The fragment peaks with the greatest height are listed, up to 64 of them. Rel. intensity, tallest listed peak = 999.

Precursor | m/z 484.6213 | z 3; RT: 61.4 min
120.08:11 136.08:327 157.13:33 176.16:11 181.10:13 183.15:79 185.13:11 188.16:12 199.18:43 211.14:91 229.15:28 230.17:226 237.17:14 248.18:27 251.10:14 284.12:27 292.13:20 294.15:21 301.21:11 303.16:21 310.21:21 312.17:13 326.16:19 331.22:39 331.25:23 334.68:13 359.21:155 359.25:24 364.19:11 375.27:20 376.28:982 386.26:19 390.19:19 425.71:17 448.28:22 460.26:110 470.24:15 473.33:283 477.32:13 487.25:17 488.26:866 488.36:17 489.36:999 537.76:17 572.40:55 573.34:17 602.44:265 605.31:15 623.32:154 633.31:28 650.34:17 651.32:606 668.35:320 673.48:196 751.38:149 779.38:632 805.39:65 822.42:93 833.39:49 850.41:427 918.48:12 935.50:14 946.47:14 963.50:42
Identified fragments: imm(Y) 136.08; AL-CO internal 157.13; AL internal 185.13; whole tag 230.17; YQ internal 292.13; a(1)+ 331.22; b(1)+ 359.21; y(1)-NH3+ 359.25; y(1)+ 376.28; a(2)+ 460.26; b(2)-H2O+ 470.24; b(2)+ 488.26; y(2)+ 489.36; y(3)+ 602.44; a(3)+ 623.32; b(3)-H2O+ 633.31; b(3)+ 651.32; y(4)+ 673.48; a(4)+ 751.38; b(4)+ 779.38; a(5)+ 822.42; b(5)-NH3+ 833.39; b(5)+ 850.41; a(6)+ 935.50; b(6)-NH3+ 946.47; b(6)+ 963.50
Putative peptide: (+229.16)-EEYQALIK(+229.16) (confidence 99%)
Elemental formula: C61[13C]8H112N12[15N]2O19; Explained intensity: 82%; Bond coverage: 7 of 7; Source protein: Ubiquitin-fold modifier-conjugating enzyme 1 (Ufc1, Q7K1Z5); Protein's organism: Drosophila melanogaster; Measured neutral mass: 1450.842 Da

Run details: Organism(s): Drosophila melanogaster. Sample details: run type: fraction series; strain: w1118; material: thorax (skeletal muscle), male; mixed conditions: age 1 week and 8 weeks; fraction: 14. Protease for the digest: trypsin. Instrument = Orbitrap Fusion; fragmentation = HCD.